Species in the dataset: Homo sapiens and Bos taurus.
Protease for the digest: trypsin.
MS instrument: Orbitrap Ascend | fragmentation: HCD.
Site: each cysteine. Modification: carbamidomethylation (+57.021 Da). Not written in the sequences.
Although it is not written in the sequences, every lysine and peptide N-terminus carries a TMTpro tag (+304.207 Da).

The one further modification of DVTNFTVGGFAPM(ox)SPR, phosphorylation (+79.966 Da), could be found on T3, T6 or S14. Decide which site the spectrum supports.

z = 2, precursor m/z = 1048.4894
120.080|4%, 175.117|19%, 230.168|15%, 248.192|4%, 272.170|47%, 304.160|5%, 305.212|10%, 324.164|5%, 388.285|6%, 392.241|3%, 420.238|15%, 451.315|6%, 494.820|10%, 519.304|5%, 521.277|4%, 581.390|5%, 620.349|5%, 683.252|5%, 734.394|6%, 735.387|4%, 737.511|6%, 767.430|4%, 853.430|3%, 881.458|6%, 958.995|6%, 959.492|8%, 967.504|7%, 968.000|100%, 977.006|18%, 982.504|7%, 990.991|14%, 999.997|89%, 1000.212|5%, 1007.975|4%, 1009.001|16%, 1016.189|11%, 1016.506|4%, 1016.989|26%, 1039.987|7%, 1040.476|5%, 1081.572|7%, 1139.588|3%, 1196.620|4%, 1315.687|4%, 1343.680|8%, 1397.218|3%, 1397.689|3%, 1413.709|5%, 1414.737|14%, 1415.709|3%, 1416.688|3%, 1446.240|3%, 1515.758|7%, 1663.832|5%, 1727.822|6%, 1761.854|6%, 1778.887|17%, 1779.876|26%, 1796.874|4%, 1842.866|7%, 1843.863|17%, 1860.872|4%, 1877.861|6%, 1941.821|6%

The peptide is DVTNFTVGGFAPM(ox)S(ph)PR, with the modification on S14. The site that agrees with y5 at 683.252, b6 at 982.504 and b7 at 1081.572 is S14 and not T6. Agreement with b4 at 734.394, b6 at 982.504 and b7 at 1081.572 is found for S14 but not for T3.

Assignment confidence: 99%
Fragment assignments: 120.08 -> F immonium; 175.12 -> y1; 272.17 -> y2; 305.21 -> intact tag; 392.24 -> a1; 420.24 -> b1; 519.30 -> b2; 620.35 -> b3; 683.25 -> y5; 734.39 -> b4; 881.46 -> b5; 982.50 -> b6; 1081.57 -> b7; 1413.71 -> b11